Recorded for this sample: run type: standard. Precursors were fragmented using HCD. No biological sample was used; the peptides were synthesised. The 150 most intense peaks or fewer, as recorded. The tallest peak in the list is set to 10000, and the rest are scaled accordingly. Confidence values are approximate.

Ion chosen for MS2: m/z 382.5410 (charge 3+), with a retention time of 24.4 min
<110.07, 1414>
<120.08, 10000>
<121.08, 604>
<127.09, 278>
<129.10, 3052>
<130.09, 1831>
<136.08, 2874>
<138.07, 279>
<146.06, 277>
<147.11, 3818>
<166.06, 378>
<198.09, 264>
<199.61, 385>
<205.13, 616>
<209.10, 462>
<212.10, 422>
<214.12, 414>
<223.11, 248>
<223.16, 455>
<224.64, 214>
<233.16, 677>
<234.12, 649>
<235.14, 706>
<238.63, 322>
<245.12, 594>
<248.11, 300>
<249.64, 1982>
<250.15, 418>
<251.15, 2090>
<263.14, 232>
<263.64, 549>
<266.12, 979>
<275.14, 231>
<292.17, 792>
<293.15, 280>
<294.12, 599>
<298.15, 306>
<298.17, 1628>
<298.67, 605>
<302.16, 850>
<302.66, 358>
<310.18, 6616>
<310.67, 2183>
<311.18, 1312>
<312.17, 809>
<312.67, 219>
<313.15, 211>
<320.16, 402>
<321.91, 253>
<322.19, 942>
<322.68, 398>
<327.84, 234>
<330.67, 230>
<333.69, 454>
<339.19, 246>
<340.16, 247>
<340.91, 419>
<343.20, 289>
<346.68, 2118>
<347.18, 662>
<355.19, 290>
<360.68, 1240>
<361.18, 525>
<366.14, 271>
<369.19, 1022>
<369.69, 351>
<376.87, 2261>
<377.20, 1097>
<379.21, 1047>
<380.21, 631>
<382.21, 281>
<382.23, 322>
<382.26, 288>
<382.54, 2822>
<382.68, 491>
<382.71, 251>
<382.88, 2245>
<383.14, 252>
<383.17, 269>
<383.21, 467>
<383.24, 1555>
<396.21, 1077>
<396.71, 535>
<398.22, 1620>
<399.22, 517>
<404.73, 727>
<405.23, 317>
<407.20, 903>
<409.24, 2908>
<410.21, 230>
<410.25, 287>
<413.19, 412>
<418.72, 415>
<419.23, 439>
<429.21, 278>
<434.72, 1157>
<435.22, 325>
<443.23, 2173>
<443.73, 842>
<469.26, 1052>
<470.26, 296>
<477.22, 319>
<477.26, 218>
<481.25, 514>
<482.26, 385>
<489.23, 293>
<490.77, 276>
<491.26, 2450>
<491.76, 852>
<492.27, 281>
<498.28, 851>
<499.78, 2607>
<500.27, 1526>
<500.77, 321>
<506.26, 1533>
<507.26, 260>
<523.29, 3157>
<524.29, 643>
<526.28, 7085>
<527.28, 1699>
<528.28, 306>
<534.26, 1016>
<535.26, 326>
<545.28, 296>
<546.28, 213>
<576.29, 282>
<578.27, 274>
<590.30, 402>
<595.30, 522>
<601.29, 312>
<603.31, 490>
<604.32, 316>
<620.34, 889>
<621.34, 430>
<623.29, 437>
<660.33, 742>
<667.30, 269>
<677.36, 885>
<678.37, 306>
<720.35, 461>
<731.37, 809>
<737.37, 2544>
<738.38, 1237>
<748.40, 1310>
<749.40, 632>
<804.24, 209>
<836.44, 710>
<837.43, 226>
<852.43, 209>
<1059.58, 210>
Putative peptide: FLHAGPNVYK (prob. 99%)
Mods: none
Elemental formula: C55H80N14O13
Monoisotopic mass: 1144.6029 Da
Cleavages seen: 9 of 9
Observed mass: 1144.601 Da
Peak assignments:
- 147.11: y1
- 310.18: y2
- 409.24: y3
- 205.13: y3++
- 523.29: y4
- 620.34: y5
- 310.67: y5++
- 677.36: y6
- 339.19: y6++
- 748.40: y7
- 443.23: y8++
- 499.78: y9++
- 398.22: b3
- 199.61: b3++
- 469.26: b4
- 526.28: b5
- 263.64: b5++
- 312.17: b6++
- 737.37: b7
- 369.19: b7++
- 836.44: b8
- 418.72: b8++
- 129.10: y1-H2O
- 130.09: y1-NH3
- 292.17: y2-H2O
- 293.15: y2-NH3
- 506.26: y4-NH3
- 603.31: y5-NH3
- 302.16: y5-NH3++
- 660.33: y6-NH3
- 330.67: y6-NH3++
- 731.37: y7-NH3
- 434.72: y8-NH3++
- 491.26: y9-NH3++
- 380.21: b3-H2O
- 720.35: b7-NH3
- 360.68: b7-NH3++
- 410.21: b8-NH3++
- 233.16: a2
- 498.28: a5
- 376.87: precursor-NH3+++
- 382.54: precursor+++
- 209.10: int. HA
- 212.10: int. PN
- 214.12: int. NV
- 223.16: int. LH-CO
- 235.14: int. VY-CO
- 251.15: int. LH
- 263.14: int. VY
- 266.12: int. HAG
- 322.19: int. LHA
- 340.16: int. AGPN
- 379.21: int. LHAG
- 110.07: imm H
- 120.08: imm F
- 136.08: imm Y
- 121.08: imm F 13C
- 302.66: y5-NH3++ 13C
- 311.18: y5++ 13C
- 312.67: b6++ 13C
- 361.18: b7-NH3++ 13C
- 369.69: b7++ 13C
- 377.20: precursor-NH3+++ 13C
- 382.88: precursor+++ 13C
- 383.21: precursor+++ 13C2
- 399.22: b3 13C
- 410.25: y3 13C
- 419.23: b8++ 13C
- 435.22: y8-NH3++ 13C
- 443.73: y8++ 13C
- 470.26: b4 13C
- 491.76: y9-NH3++ 13C
- 492.27: y9-NH3++ 13C2
- 500.27: y9++ 13C
- 500.77: y9++ 13C2
- 507.26: y4-NH3 13C
- 524.29: y4 13C
- 527.28: b5 13C
- 528.28: b5 13C2
- 604.32: y5-NH3 13C
- 621.34: y5 13C
- 678.37: y6 13C
- 738.38: b7 13C
- 749.40: y7 13C